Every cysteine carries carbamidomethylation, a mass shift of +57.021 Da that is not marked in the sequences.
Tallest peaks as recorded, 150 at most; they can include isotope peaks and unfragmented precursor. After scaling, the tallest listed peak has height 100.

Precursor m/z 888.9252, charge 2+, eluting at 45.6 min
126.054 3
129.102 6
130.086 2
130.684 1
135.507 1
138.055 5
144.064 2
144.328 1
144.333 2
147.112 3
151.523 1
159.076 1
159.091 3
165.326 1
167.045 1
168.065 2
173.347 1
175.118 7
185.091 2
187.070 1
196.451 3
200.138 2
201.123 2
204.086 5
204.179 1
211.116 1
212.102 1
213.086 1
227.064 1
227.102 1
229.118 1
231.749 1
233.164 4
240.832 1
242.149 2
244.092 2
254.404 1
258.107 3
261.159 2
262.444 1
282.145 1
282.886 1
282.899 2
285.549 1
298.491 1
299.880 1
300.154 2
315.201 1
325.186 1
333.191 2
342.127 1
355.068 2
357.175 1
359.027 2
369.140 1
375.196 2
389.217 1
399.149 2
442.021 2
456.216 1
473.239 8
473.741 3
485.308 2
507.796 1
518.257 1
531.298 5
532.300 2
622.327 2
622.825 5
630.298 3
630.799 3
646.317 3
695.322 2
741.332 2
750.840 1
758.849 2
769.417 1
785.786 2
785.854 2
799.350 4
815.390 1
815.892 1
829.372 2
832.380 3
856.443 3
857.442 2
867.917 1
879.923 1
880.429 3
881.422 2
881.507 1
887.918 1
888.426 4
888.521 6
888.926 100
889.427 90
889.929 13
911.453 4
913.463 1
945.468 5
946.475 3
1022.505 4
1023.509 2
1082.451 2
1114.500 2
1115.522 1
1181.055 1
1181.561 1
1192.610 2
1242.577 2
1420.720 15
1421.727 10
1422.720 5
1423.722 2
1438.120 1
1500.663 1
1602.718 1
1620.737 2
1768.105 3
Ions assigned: 175.12 (y1+), 375.20 (y3+), 531.30 (y4+), 945.47 (y8+), 473.24 (y8++), 630.30 (y11++), 758.85 (y13++), 815.39 (y14++), 261.16 (b2+), 389.22 (b3+), 518.26 (b4+), 646.32 (b5+), 832.38 (b7+), 1602.72 (b14+), 829.37 (y7-NH3+), 1242.58 (y11-NH3+), 1114.50 (b10-NH3+), 233.16 (a2+), 879.92 (p-H2O++), 888.93 (p++), 282.15 (int(VAE-H2O)), 300.15 (int(VAE)), 357.18 (int(ADVA)), 473.74 (y8++ iso1), 532.30 (y4+ iso1), 630.80 (y11++ iso1), 815.89 (y14++ iso1), 889.43 (p++ iso1), 889.93 (p++ iso2), 946.48 (y8+ iso1)
Best match: FLQEQADVAEDRAER 0.99
Mods: none
Calculated mass: 1775.8438 Da
Error: -4.5 ppm
Intensity explained: 58%
Protein's organism: Sparus aurata
Measured neutral mass: 1775.836 Da
Stretches of unproven order: A6-D7, V8-D11, A13-E14

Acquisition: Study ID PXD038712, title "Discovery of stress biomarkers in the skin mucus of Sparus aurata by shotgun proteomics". The material is from Sparus aurata. Conditions of this sample: material: skin mucus; treatment: hypoxia. Protease: trypsin. These spectra were measured on Q Exactive.